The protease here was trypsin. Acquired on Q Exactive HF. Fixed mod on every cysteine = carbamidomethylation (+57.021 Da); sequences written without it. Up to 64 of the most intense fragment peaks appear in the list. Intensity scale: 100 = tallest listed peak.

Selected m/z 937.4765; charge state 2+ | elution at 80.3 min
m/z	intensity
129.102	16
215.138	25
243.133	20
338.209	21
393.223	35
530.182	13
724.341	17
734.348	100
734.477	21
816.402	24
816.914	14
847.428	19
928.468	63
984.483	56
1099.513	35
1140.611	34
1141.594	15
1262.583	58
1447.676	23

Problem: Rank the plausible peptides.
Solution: {"EILAGKYDHLPEDAFR": "confident, 99%"}

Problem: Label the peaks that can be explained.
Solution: 215.138 is a2, 243.133 is b2, 338.209 is b3-H2O, 393.223 is y3, 724.341 is y12^2, 734.348 is y6, 816.402 is y14^2, 847.428 is y7, 928.468 is parent-H2O^2, 984.483 is y8, 1099.513 is y9, 1140.611 is b10, 1262.583 is y10, 1447.676 is y12

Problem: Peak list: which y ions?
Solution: y3, y6, y7, y8, y9, y10, y12 and y14.

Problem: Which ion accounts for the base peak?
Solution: The ion y6 gives the peak at m/z 734.348; it corresponds to the last 6 residues (PEDAFR), charge 1+.

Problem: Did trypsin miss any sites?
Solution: The missed-cleavage count is 1, with no cut after K6.

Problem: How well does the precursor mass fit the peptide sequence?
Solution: The calculated m/z is 937.4758, so the error is +0.8 ppm.